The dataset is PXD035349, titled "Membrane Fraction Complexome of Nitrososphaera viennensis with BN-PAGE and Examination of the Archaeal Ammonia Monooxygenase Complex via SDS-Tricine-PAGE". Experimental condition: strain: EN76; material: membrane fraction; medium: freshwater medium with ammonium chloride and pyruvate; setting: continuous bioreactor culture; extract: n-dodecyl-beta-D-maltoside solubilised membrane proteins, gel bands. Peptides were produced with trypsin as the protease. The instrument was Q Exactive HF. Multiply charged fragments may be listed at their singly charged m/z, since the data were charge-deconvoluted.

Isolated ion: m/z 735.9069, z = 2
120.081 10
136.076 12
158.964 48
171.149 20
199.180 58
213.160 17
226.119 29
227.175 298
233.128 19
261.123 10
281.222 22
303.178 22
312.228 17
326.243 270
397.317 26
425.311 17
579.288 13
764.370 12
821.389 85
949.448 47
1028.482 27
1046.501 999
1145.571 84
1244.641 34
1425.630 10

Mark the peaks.
y3	303.178
y5	579.288
y7	764.370
y8	821.389
y9	949.448
y10	1046.501
y11	1145.571
y12	1244.641
b2	227.175
b3	326.243
b4	425.311
y10-H2O	1028.482
a2	199.180
a4	397.317
internal LV	213.160
internal PQ	226.119
internal LVV	312.228
Imm-F	120.081

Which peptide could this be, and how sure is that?
LLVVPQGGQFEAGR (prob. 0.99)

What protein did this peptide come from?
Putative Micrococcal nuclease (NVIE_012280, A0A060HPJ7), residues 32 to 45.

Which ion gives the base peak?
The peak at m/z 1046.501 comes from y10, that is, the last 10 residues (PQGGQFEAGR), charge 1+.

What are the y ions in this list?
y3, y5, y7, y8, y9, y10, y11 and y12.

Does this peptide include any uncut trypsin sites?
None were missed.